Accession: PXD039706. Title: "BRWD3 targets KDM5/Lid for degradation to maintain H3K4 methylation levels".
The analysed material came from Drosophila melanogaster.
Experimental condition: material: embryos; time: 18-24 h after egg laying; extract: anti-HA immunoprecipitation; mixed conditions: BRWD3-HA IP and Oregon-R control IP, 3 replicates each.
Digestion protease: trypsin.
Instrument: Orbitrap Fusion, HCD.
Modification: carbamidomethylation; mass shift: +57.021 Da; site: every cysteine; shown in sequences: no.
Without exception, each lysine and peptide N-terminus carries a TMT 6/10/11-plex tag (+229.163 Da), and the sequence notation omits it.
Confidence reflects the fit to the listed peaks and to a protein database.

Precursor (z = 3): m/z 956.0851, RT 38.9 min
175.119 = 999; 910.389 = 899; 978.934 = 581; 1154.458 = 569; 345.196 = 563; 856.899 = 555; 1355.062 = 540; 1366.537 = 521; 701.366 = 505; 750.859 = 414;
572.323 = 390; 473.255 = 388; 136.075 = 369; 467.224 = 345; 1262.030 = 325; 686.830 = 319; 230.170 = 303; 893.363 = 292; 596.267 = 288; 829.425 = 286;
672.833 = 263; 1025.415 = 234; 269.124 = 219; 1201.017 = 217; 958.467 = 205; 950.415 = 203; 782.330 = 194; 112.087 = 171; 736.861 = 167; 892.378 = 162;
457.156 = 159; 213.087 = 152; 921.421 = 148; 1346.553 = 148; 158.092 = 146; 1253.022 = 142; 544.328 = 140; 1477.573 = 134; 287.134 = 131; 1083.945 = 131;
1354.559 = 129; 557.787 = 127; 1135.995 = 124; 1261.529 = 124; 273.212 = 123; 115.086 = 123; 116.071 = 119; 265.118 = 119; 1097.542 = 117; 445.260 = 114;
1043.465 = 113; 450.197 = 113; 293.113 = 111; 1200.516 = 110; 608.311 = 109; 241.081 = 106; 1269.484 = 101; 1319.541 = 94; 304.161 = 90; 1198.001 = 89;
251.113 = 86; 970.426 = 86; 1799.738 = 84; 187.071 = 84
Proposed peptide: DQVEQEREEQPDEDQGEEYER (firm, 99%)
Calculated monoisotopic mass: 2865.2376 Da; Precursor mass error: -1.4 ppm; Explained intensity: 83%; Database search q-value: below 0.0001; Protein match: Glutactin (Glt, P33438); Location: 940-960; Species: Drosophila melanogaster
Assignments:
175.12	y1
910.39	y7
978.93	b14²⁺
1154.46	y9
345.20	b1
856.90	b12²⁺
1366.54	y11
701.37	b4
750.86	b10²⁺
572.32	b3
473.26	b2
136.08	Y immonium
467.22	y3
1262.03	y20²⁺ iso1
686.83	b9²⁺
230.17	whole tag
893.36	y7-NH3
596.27	y4
829.43	b5
1025.42	y8
1201.02	b18²⁺ iso1
958.47	b6
950.42	parent-NH3³⁺
782.33	y6
112.09	R-NH3 immonium
892.38	y7-H2O
457.16	internal-PDED
213.09	internal-PD
921.42	b13²⁺
158.09	y1-NH3
1253.02	y20-NH3²⁺
544.33	a3
1477.57	y12-NH3
287.13	y2-NH3
557.79	b7²⁺
1136.00	b17²⁺
1261.53	y20²⁺
265.12	internal-EY-CO
1097.54	b7-NH3
445.26	a2
450.20	y3-NH3
293.11	internal-EY
1200.52	b18²⁺
1269.48	y10
304.16	y2
970.43	b14-NH3²⁺
187.07	internal-GE